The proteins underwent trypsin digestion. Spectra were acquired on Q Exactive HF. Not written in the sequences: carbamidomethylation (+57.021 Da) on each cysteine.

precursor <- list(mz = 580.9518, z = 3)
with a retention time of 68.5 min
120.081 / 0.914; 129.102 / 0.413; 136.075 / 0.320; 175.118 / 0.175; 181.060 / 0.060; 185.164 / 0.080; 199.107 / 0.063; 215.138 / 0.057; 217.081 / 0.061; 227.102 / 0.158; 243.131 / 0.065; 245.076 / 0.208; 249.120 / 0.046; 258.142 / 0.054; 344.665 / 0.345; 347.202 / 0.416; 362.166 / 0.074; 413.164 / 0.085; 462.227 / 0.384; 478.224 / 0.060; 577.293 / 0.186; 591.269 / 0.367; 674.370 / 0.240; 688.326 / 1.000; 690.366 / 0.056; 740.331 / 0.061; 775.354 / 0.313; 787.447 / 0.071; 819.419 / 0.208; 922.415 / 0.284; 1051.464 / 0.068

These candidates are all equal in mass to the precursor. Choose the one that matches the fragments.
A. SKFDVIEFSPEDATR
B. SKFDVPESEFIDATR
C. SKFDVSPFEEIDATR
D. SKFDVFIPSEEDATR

SKFDVIEFSPEDATR, option A.

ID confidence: 98%
What each peak is: 120.081: F immonium, 175.118: y(1), 199.107: b(2)-NH3, 215.138: internal IE-CO, 217.081: internal ED-CO, 227.102: internal PE, 243.131: internal IE, 245.076: internal ED, 344.665: y(6)++, 347.202: y(3), 362.166: internal FDV, 413.164: internal PEDA, 462.227: y(4), 478.224: b(4), 577.293: b(5), 591.269: y(5), 688.326: y(6), 775.354: y(7), 819.419: b(7), 922.415: y(8), 1051.464: y(9)